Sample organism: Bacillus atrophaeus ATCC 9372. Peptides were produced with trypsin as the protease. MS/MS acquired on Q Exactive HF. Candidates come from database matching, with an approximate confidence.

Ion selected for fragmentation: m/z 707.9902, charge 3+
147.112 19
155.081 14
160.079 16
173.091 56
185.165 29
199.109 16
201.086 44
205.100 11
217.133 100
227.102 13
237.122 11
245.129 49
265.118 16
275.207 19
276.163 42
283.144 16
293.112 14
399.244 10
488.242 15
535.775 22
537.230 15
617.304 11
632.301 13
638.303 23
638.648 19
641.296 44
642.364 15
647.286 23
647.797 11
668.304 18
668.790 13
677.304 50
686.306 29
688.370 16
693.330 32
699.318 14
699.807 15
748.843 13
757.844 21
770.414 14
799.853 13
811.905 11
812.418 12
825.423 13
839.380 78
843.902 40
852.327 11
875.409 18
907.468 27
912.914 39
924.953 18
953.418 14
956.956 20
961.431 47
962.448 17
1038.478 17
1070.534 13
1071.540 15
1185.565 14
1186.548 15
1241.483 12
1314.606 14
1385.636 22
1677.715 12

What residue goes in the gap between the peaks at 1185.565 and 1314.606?
The two peaks differ by 129.041; this matches glutamate (E), residue mass 129.043.

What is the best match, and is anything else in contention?
1. AEPFYEAEDYHQGFYKK 0.99

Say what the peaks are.
147.11: y1, 275.21: y2, 642.36: y5, 770.41: y6, 907.47: y7, 1070.53: y8, 535.78: y8++, 1185.57: y9, 1314.61: y10, 1385.64: y11, 693.33: y11++, 757.84: y12++, 839.38: y13++, 912.91: y14++, 961.43: y15++, 641.30: y15+++, 201.09: b2, 748.84: y12-H2O++, 173.09: a2, 537.23: internal EPFY, 1071.54: y8 isotope